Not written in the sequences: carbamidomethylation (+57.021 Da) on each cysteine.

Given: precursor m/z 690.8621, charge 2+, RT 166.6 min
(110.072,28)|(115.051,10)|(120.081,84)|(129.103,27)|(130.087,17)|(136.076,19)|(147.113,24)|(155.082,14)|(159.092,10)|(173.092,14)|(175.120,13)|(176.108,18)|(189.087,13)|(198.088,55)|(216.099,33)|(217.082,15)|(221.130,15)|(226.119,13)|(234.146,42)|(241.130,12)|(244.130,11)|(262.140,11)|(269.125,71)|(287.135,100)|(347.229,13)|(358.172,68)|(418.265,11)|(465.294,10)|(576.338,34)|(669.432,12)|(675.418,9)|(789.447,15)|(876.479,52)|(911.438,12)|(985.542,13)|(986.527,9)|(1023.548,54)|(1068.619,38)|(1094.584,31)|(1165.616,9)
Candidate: (carb)-ATAAFSNVGTAISK
ID confidence: 0.99
Mods: carbamylation on the N-terminus; Formula: C59H97N17O21; Mass error: +3.7 ppm; Explained intensity: 76%; Protein match: Tumor protein D53 (TPD52L1, Q16890); Location: 110-123; Observed mass: 1379.710 Da; Residues whose order the peaks leave open: N7-V8, G9-T10
Fragment assignments: 147.113 [y1], 234.146 [y2], 347.229 [y3], 418.265 [y4], 576.338 [y6], 789.447 [y8], 876.479 [y9], 1023.548 [y10], 1094.584 [y11], 1165.616 [y12], 115.051 [b1], 216.099 [b2], 287.135 [b3], 358.172 [b4], 129.103 [y1-H2O], 130.087 [y1-NH3], 198.088 [b2-H2O], 269.125 [b3-H2O], 155.082 [internal TA-H2O], 173.092 [internal TA], 226.119 [internal TAA-H2O], 244.130 [internal TAA], 120.081 [immonium F]

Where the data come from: The biological source of the sample is Homo sapiens. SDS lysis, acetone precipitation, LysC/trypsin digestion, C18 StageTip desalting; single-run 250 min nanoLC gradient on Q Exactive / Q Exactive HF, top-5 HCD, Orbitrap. Sample conditions: material: cell line; strain: IGROV1. Protein cleavage by trypsin. Ion dissociation was performed by HCD.